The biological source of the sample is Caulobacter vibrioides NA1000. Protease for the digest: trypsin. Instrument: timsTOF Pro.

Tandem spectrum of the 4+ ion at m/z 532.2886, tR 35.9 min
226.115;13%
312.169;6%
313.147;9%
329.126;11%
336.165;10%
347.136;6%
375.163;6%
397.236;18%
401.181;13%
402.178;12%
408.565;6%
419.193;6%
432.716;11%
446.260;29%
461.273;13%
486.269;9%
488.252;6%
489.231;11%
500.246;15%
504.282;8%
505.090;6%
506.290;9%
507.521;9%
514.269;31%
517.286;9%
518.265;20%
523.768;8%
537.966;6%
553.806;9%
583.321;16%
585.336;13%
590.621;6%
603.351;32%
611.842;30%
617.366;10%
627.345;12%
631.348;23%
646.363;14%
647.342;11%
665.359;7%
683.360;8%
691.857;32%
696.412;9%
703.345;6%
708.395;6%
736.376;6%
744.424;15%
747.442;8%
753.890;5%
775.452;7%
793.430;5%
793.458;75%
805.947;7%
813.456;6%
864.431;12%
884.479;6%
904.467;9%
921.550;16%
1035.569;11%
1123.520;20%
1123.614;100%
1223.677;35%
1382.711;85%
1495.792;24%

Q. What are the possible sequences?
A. VPYGTLLC(cam)VSDKPLHGEIK (prob. 99%)

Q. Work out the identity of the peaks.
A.
y10+ 1123.614
y12+ 1382.711
y7+ 793.458
y12++ 691.857
a6+ 603.351
y11++ 611.842
y4+ 446.260
y13+ 1495.792
b6+ 631.348
b5+ 518.265
y7++ 397.236
y8+ 921.550
y5+ 583.321
b5-H2O+ 500.246
b7+ 744.424
y8++ 461.273
int(C(cam)VS-H2O) 329.126
y6+ 696.412
y18++++ 507.521
b8+ 904.467
y10-NH3++ 553.806
y7-H2O+ 775.452
int(C(cam)VS) 347.136
int(PYGT) 419.193
int(TLLC(cam)) 488.252